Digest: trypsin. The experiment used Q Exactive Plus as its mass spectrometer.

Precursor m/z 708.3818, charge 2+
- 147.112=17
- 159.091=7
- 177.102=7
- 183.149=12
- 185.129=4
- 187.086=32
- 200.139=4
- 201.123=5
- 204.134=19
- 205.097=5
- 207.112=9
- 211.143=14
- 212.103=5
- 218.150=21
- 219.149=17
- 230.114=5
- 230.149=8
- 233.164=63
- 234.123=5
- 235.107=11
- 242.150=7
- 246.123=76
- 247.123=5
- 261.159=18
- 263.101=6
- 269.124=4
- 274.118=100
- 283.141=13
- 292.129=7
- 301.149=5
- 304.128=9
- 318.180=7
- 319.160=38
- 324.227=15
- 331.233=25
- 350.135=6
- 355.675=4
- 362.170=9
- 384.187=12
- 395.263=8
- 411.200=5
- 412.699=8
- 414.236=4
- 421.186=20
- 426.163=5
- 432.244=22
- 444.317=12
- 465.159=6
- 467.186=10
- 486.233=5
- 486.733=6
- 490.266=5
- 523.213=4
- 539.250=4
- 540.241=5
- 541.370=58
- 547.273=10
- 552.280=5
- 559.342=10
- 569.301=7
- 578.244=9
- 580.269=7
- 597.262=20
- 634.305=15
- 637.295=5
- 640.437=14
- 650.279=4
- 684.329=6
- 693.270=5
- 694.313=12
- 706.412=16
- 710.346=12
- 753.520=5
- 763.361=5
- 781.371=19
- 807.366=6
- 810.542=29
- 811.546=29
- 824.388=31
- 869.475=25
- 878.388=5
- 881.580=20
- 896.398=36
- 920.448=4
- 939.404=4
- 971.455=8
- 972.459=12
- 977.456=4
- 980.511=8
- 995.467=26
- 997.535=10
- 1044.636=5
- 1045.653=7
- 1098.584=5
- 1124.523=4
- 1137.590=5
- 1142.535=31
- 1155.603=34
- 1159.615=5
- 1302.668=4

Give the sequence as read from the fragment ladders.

The neutral mass calculated from the precursor m/z 708.3818 and charge 2+ is 1414.749 Da.

y ions: C-terminus first, starting mass water plus a proton (19.018):
y1 147.112: +128.094 = K
y2 218.150: +71.038 = A
y3 331.233: +113.083 = L/I
y4 444.317: +113.084 = L/I
y5 559.342: +115.025 = D
y6 706.412: +147.070 = F
y7 869.475: +163.063 = Y
y8 997.535: +128.060 = Q
y9 1098.584: +101.049 = T
y10 1155.603: +57.019 = G
y11 1302.668: +147.065 = F
Going from the last y ion to the whole peptide (MH+): 113.09 = L/I

Series: b; read from: N-terminus; start: a proton (1.007):
b2 261.159: +260.152 = a mass that would fit F + L/I
b3 318.180: +57.021 = G
b? 710.346: +392.166 = a stretch that the mass alone does not identify

matched_peptide = LFGTQYFDLLAK; calculated_mass = 1414.750 Da. These steps cannot tell L from I.

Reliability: 0.99
Peaks accounted for: a2 (233.164) | y10 (1155.603) | y7 (869.475) | y3 (331.233) | y2 (218.150) | b2 (261.159) | y1 (147.112) | y6 (706.412) | y4 (444.317) | b6 (710.346) | y8 (997.535) | y5 (559.342) | y8-NH3 (980.511) | y10-H2O++ (569.301) | b3 (318.180) | y9 (1098.584) | int(YFD) (426.163) | y8-H2O++ (490.266) | y10-H2O (1137.590) | y2-NH3 (201.123) | int(TQYF) (540.241) | y2-H2O (200.139) | int(YFDL) (539.250) | y11 (1302.668)